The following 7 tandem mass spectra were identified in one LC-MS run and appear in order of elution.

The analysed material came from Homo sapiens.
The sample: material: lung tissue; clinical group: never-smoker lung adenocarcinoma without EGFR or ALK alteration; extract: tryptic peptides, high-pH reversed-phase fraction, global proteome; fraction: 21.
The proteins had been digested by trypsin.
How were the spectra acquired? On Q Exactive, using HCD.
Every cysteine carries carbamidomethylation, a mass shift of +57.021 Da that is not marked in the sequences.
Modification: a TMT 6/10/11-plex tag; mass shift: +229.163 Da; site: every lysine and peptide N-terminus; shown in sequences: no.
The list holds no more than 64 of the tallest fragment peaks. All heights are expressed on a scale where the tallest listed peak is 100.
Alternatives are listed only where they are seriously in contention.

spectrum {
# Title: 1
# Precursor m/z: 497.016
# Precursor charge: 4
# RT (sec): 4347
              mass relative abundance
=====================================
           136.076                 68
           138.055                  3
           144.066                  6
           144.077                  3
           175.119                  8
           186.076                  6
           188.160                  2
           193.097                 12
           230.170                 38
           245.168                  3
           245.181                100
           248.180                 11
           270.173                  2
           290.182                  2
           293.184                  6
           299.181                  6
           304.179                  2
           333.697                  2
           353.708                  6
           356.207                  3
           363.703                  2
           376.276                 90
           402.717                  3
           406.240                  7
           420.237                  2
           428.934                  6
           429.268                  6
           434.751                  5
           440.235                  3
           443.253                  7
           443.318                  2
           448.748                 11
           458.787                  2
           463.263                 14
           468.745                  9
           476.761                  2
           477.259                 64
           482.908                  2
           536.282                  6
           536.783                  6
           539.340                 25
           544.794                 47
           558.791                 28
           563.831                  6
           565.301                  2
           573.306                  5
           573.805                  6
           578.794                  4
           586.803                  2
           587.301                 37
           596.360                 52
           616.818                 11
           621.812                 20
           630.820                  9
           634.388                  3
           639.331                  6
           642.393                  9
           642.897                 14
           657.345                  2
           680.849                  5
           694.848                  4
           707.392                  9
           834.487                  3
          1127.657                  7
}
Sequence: RTHSQGGYGSQGYK isolated at M+1 (very strong, 99%)
Ion assignments:
| m/z | ion |
|---|---|
| 136.08 | Y immonium |
| 230.17 | whole tag |
| 270.17 | y2^2 |
| 304.18 | b3-NH3^2 |
| 356.21 | b4^2 |
| 376.28 | y1 |
| 420.24 | b5^2 |
| 440.24 | b6-NH3^2 |
| 448.75 | b6^2 |
| 468.75 | b7-NH3^2 |
| 477.26 | b7^2 |
| 539.34 | y2 |
| 558.79 | b8^2 |
| 578.79 | b9-NH3^2 |
| 587.30 | b9^2 |
| 596.36 | y3 |
| 621.81 | b10-H2O^2 |
| 630.82 | b10^2 |
| 694.85 | b11^2 |
| 707.39 | y4-NH3 |

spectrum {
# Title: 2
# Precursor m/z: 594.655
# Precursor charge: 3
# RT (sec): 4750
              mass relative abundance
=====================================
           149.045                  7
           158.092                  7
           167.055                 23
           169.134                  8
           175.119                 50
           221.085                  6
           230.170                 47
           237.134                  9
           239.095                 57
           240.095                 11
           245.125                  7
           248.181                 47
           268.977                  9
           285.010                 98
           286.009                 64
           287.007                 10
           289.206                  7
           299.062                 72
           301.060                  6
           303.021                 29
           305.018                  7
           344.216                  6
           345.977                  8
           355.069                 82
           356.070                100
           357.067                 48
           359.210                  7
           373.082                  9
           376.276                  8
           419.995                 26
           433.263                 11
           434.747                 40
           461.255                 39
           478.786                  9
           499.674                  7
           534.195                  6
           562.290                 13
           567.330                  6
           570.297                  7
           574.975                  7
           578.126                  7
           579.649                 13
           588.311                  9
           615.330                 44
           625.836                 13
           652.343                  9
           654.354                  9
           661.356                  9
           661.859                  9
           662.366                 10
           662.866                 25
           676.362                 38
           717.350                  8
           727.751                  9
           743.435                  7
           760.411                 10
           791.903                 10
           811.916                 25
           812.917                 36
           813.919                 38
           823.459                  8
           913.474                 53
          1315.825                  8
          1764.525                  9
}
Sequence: GSSPGPRPVEGTPASR isolated at M+1 (very strong, 99%)
Ion assignments:
| m/z | ion |
|---|---|
| 158.09 | y1-NH3 |
| 175.12 | y1 |
| 230.17 | whole tag |
| 245.13 | y2-NH3 |
| 433.26 | a3 |
| 434.75 | b7^2 |
| 461.26 | b3 |
| 570.30 | y6-H2O |
| 588.31 | y6 |
| 615.33 | b5 |
| 625.84 | b11^2 |
| 652.34 | y13-NH3^2 |
| 676.36 | b12^2 |
| 717.35 | y7 |
| 760.41 | b14^2 |
| 913.47 | y9 |

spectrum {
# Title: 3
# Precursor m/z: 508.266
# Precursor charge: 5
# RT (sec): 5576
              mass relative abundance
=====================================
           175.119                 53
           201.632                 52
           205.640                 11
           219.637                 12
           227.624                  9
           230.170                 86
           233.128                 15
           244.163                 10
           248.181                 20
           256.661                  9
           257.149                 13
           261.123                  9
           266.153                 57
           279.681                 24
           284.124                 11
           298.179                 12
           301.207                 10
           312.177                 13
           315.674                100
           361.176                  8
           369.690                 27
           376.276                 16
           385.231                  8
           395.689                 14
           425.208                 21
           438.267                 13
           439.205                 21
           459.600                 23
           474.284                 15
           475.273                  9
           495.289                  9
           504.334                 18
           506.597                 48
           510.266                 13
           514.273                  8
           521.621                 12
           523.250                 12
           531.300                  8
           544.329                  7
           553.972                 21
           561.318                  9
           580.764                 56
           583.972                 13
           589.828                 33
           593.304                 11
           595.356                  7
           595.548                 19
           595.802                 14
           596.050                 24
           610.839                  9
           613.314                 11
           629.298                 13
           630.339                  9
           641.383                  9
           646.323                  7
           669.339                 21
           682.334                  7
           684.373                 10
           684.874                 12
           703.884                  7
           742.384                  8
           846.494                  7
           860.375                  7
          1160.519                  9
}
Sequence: REDCSPADKPYIDEARR isolated at M+1 (very strong, 99%)
Ion assignments:
| m/z | ion |
|---|---|
| 175.12 | y1 |
| 201.63 | y3^2 |
| 230.17 | whole tag |
| 233.13 | int. PY-CO |
| 257.15 | y4-H2O^2 |
| 261.12 | int. PY |
| 266.15 | y4^2 |
| 284.12 | int. PAD |
| 315.67 | b3^2 |
| 385.23 | y3-NH3 |
| 395.69 | b4^2 |
| 439.21 | b5^2 |
| 459.60 | y9^3 |
| 506.60 | b9^3 |
| 510.27 | y8^2 |
| 514.27 | y4-NH3 |
| 521.62 | y11^3 |
| 523.25 | b7^2 |
| 531.30 | y4 |
| 544.33 | int. ADK |
| 553.97 | y12^3 |
| 580.76 | b8^2 |
| 593.30 | b11^3 |
| 613.31 | b3-NH3 |
| 629.30 | y5-NH3 |
| 630.34 | b3 |
| 641.38 | int. PADK |
| 646.32 | y5 |
| 669.34 | b13^3 |
| 742.38 | y6-NH3 |
| 860.38 | b5-NH3 |
| 1160.52 | b8 |

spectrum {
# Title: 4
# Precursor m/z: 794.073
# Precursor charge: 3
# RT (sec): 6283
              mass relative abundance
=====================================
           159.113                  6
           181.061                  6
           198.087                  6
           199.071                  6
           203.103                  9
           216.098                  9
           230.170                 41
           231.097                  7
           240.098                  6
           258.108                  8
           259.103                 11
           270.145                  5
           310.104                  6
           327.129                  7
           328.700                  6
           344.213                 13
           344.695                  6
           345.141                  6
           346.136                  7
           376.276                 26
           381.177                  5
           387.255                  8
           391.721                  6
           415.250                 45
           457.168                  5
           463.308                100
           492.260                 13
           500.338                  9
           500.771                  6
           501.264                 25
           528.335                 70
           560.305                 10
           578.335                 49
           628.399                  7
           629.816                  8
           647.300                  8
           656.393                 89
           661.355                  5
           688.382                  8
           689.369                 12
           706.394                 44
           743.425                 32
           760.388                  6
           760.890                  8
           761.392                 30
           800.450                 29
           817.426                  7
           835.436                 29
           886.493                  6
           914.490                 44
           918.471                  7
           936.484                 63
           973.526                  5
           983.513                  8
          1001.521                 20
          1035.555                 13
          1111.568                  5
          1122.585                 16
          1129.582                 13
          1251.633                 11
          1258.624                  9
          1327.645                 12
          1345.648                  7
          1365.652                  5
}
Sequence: NALQSGNSQESVTEQDSK (very strong, 99%)
Ion assignments:
| m/z | ion |
|---|---|
| 198.09 | int. QS-H2O |
| 203.10 | int. TE-CO |
| 216.10 | int. QS |
| 230.17 | whole tag |
| 231.10 | int. TE |
| 240.10 | int. QE-H2O |
| 258.11 | int. QE |
| 259.10 | int. SGN |
| 327.13 | int. SQE-H2O |
| 344.21 | b1 |
| 344.70 | y4-H2O^2 |
| 345.14 | int. SQE |
| 346.14 | int. SGNS |
| 376.28 | y1 |
| 387.26 | a2 |
| 415.25 | b2 |
| 463.31 | y2 |
| 500.34 | a3 |
| 528.34 | b3 |
| 578.34 | y3 |
| 628.40 | a4 |
| 656.39 | b4 |
| 688.38 | y4-H2O |
| 689.37 | y4-NH3 |
| 706.39 | y4 |
| 743.43 | b5 |
| 800.45 | b6 |
| 817.43 | y5-H2O |
| 835.44 | y5 |
| 886.49 | a7 |
| 914.49 | b7 |
| 918.47 | y6-H2O |
| 936.48 | y6 |
| 973.53 | a8 |
| 983.51 | b8-H2O |
| 1001.52 | b8 |
| 1035.56 | y7 |
| 1111.57 | b9-H2O |
| 1122.59 | y8 |
| 1129.58 | b9 |
| 1251.63 | y9 |
| 1258.62 | b10 |
| 1327.65 | b11-H2O |
| 1345.65 | b11 |

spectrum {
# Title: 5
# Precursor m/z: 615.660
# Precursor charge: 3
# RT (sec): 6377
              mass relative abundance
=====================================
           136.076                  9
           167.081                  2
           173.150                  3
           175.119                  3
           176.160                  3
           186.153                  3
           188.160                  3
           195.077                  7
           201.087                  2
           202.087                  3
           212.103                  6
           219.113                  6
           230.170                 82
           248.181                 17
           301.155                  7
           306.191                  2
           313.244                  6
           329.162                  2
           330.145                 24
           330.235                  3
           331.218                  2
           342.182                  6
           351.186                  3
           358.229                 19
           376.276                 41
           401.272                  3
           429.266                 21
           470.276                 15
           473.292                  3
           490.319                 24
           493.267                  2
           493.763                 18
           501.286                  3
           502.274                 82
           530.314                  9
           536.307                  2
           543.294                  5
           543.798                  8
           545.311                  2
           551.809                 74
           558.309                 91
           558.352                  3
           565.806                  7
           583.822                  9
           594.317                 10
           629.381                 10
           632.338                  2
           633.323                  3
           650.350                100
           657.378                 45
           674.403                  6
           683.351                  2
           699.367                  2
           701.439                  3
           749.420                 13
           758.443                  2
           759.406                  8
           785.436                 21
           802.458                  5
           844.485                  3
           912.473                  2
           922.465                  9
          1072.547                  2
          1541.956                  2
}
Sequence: QAEVQM(+15.99)YVCNK isolated at M+1 (strong, 90%)
Ion assignments:
| m/z | ion |
|---|---|
| 136.08 | Y immonium |
| 201.09 | int. AE |
| 230.17 | whole tag |
| 330.24 | a1 |
| 358.23 | b1 |
| 376.28 | y1 |
| 401.27 | a2 |
| 429.27 | b2 |
| 473.29 | y2-NH3 |
| 490.32 | y2 |
| 530.31 | a3 |
| 558.31 | b3 |
| 629.38 | a4 |
| 632.34 | y3-H2O |
| 633.32 | y3-NH3 |
| 650.35 | y3 |
| 657.38 | b4 |
| 749.42 | y4 |
| 785.44 | b5 |
| 912.47 | y5 |

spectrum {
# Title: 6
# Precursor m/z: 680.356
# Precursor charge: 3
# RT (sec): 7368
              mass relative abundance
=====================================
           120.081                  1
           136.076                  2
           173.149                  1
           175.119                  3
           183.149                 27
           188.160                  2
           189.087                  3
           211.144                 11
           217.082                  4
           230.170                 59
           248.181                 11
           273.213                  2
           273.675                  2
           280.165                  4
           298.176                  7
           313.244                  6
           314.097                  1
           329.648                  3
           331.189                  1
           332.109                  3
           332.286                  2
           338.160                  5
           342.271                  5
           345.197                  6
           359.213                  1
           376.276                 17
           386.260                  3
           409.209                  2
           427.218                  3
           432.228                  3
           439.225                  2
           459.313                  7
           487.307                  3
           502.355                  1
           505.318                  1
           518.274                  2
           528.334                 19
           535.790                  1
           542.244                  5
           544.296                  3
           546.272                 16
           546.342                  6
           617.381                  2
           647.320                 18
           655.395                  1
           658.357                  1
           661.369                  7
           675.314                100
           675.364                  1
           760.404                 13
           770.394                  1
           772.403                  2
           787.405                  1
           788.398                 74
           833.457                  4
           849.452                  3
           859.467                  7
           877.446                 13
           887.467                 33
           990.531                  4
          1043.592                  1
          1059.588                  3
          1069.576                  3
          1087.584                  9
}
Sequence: DSNELVPLSEDSM(+15.99)K isolated at M+1 (strong, 90%) / DSNELVP(+15.99)LSEDSMK isolated at M+1 (very weak, 10%)
Ion assignments under the best match:
| m/z | ion |
|---|---|
| 183.15 | int. PL-CO |
| 189.09 | int. SE-CO |
| 211.14 | int. PL |
| 217.08 | int. SE |
| 230.17 | whole tag |
| 280.17 | int. PLS-H2O |
| 298.18 | int. PLS |
| 314.10 | int. SED-H2O |
| 332.11 | int. SED |
| 345.20 | b1 |
| 376.28 | y1 |
| 427.22 | int. PLSE |
| 432.23 | b2 |
| 459.31 | y2-CH4SO |
| 518.27 | a3 |
| 542.24 | int. PLSED |
| 546.27 | b3 |
| 546.34 | y3-CH4SO |
| 647.32 | a4 |
| 661.37 | y4-CH4SO |
| 675.31 | b4 |
| 760.40 | a5 |
| 770.39 | b5-H2O |
| 788.40 | b5 |
| 859.47 | a6 |
| 877.45 | y6-CH4SO |
| 887.47 | b6 |
| 990.53 | y7-CH4SO |
| 1087.58 | y8-CH4SO |

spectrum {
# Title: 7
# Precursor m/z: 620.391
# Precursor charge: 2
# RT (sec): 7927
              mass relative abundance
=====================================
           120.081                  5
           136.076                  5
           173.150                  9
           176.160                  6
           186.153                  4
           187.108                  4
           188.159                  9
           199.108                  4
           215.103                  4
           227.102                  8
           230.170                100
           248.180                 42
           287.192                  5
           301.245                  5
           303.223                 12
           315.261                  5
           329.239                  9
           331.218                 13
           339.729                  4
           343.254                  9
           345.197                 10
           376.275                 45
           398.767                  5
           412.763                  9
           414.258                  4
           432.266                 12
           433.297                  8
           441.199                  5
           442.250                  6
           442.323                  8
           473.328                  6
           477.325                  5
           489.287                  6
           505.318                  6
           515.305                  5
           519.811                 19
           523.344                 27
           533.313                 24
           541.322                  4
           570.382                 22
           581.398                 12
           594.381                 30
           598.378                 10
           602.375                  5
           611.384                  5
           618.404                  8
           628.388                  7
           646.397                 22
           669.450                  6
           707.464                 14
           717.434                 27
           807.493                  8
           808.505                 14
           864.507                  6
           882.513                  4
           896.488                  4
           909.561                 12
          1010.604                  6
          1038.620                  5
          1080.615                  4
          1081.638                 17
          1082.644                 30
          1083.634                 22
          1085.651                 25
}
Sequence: TTTLAFK (very strong, 99%)
Ion assignments:
| m/z | ion |
|---|---|
| 120.08 | F immonium |
| 230.17 | whole tag |
| 303.22 | a1 |
| 331.22 | b1 |
| 376.28 | y1 |
| 414.26 | b2-H2O |
| 432.27 | b2 |
| 505.32 | a3 |
| 515.31 | b3-H2O |
| 523.34 | y2 |
| 533.31 | b3 |
| 594.38 | y3 |
| 611.38 | parent-H2O^2 |
| 618.40 | a4 |
| 628.39 | b4-H2O |
| 646.40 | b4 |
| 707.46 | y4 |
| 717.43 | b5 |
| 808.51 | y5 |
| 864.51 | b6 |
| 909.56 | y6 |